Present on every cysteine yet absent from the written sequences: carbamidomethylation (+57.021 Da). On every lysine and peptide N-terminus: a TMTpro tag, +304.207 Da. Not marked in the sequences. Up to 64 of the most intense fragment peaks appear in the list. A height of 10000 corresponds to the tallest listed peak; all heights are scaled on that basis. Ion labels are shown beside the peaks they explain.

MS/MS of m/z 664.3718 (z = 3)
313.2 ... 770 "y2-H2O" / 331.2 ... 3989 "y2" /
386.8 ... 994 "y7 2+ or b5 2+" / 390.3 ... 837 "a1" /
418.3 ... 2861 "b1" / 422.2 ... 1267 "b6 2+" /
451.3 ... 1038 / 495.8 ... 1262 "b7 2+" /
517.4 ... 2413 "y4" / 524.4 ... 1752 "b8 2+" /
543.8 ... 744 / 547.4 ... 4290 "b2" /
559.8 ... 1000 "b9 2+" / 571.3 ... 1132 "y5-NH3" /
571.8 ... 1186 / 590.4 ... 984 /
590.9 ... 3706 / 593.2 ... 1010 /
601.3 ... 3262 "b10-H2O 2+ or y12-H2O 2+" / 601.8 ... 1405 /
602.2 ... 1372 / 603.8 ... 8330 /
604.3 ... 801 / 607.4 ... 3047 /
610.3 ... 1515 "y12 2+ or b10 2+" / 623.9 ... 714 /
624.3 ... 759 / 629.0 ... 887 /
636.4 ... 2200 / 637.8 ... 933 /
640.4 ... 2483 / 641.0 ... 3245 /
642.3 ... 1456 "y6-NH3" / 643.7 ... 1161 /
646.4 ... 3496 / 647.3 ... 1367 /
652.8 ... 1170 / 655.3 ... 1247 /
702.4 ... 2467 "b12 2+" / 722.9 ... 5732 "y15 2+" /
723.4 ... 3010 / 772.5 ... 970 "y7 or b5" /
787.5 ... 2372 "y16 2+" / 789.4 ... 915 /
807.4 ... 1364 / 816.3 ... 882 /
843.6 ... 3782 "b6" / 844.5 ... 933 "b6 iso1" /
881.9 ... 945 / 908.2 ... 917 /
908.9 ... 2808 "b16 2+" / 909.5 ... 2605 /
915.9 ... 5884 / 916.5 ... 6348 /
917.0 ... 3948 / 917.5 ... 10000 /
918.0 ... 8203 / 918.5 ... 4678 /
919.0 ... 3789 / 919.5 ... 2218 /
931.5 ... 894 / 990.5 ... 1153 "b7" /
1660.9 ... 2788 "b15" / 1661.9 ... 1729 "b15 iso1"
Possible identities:
1) IEPGAAFGATLAAADRR: very strong
Modified residues: only the fixed ones
Formula: C81[13C]7H144N24[15N]2O26
Calculated monoisotopic mass: 1990.0921 Da
Bond coverage: 10 of 16
From protein: Acetoacetate decarboxylase (KY5_2595c, A0A291Q812)
Protein positions: 145-161
Residues whose order the peaks leave open: P3-A6, T10-A12, A14-D15

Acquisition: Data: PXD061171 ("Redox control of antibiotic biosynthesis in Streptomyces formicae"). Sample species: Streptomyces formicae. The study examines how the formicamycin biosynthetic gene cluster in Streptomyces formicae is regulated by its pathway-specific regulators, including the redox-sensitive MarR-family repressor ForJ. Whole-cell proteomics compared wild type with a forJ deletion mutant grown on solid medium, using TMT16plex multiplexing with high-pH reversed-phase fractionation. Experimental condition: material: whole-cell biomass; medium: SFM agar; time: 5 days growth. Proteins were subjected to digestion with trypsin. Mass spectrometer Orbitrap Eclipse, fragmentation CID. Expect fragment mass errors of up to 0.5 m/z.